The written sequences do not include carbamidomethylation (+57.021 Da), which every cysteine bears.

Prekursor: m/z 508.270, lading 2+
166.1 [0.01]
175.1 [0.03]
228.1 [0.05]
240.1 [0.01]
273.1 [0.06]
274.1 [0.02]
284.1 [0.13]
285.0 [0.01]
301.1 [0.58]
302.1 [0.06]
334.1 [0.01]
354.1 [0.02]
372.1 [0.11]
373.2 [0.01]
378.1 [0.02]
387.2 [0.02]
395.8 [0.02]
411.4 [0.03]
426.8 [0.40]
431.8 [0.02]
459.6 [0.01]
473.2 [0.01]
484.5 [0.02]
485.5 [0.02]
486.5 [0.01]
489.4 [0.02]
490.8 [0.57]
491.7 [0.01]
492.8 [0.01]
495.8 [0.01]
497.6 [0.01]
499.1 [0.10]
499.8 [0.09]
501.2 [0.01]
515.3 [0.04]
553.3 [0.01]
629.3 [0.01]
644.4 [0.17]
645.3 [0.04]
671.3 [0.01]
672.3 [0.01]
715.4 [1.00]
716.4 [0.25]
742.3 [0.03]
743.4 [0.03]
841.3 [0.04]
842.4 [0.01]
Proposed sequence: YHAEQLVR
Confidence: confident
Other possibilities: none
Modifications: none | Molecular formula: C45H70N14O13 | Monoisotopic mass: 1014.5247 Da | Backbone bonds with an ion: 7 of 7 | Source protein: Protein Rv3035 (Rv3035, I6XFZ8) | Neutral mass: 1014.525 Da | Stretches of unproven order: none
Annotated peaks: 175.1 -> y1+, 274.1 -> y2+, 387.2 -> y3+, 515.3 -> y4+, 644.4 -> y5+, 715.4 -> y6+, 426.8 -> y7++, 301.1 -> b2+, 372.1 -> b3+, 742.3 -> b6+, 841.3 -> b7+, 284.1 -> b2-NH3+, 273.1 -> a2+, 499.1 -> p-H2O++, 373.2 -> b3+ isotope, 645.3 -> y5+ isotope, 716.4 -> y6+ isotope, 842.4 -> b7+ isotope

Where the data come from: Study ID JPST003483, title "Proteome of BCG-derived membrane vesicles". Sample source (organism): Mycobacterium tuberculosis variant bovis BCG. Conditions of this sample: strain: BCG; material: membrane vesicles; extract: SDS-PAGE in-gel tryptic digest. The digesting enzyme was trypsin. Note that the instrument was LTQ Orbitrap Velos Pro. Fragment tolerance: 0.5 m/z.